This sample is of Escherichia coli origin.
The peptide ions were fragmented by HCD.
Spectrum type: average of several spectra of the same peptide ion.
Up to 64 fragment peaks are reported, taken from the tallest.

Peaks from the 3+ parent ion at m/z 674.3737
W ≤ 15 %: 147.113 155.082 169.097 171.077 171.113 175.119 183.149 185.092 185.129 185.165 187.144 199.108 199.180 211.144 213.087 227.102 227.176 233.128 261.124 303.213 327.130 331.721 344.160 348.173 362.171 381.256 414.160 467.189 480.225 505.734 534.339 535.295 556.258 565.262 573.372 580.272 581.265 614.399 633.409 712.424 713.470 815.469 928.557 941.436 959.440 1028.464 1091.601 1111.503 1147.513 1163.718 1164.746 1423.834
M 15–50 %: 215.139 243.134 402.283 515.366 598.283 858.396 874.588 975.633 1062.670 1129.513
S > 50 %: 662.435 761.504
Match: LPDNSAPYTSTIVFLVRK (confident)
Molecular formula: C93H149N23O27 | Calculated monoisotopic mass: 2020.0993 Da | Bonds covered: 12 of 17 | Species: Escherichia coli
Ion assignments:
761.504 y6
662.435 y5
874.588 y7
515.366 y4
598.283 b6
858.396 b8
215.139 internal TI
975.633 y8
1062.670 y9
402.283 y3
1129.513 b11-H2O
712.424 y12++
327.130 internal PDN
213.087 internal PD
1163.718 y10
187.144 internal TI-CO
183.149 a2
1423.834 y12
362.171 internal PYT
261.124 internal PY
1028.464 b10-H2O
233.128 internal PY-CO
580.272 b6-H2O
303.213 y2
381.256 y6++
1147.513 b11
211.144 b2
147.113 y1
581.265 b6-H2O isotope
331.721 y5++
169.097 internal AP
941.436 b9-H2O
344.160 internal PYT-H2O
185.092 internal PD-CO
414.160 internal PDNS
959.440 b9